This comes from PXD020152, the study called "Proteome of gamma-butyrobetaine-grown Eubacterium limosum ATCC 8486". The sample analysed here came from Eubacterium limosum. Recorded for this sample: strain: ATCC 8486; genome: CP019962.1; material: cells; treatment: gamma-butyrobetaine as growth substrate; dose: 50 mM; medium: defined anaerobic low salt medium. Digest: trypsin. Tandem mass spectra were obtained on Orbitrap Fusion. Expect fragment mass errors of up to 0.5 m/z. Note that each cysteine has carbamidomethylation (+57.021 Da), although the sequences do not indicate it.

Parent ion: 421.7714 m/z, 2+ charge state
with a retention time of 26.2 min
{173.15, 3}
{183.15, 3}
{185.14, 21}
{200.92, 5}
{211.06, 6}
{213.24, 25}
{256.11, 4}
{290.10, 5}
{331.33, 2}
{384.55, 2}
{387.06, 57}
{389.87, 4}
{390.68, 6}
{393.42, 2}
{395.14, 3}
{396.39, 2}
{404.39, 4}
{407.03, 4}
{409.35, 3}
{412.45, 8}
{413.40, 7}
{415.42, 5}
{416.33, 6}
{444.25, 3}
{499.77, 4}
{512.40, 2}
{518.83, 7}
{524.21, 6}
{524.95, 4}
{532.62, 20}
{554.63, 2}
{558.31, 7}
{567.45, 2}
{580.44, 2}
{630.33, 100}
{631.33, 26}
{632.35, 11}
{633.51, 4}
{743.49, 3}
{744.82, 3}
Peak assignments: 331.33 -> y(3), 444.25 -> y(4), 630.33 -> y(6), 743.49 -> y(7), 213.24 -> b(2), 512.40 -> b(5), 185.14 -> a(2), 412.45 -> precursor-H2O^2, 631.33 -> y(6) M+1
Top hit: VIDAILAK
Estimated confidence: 95%
Next best: none found
Modifications: none
Theoretical neutral mass: 841.5273 Da
Species: Eubacterium limosum
Observed mass: 841.528 Da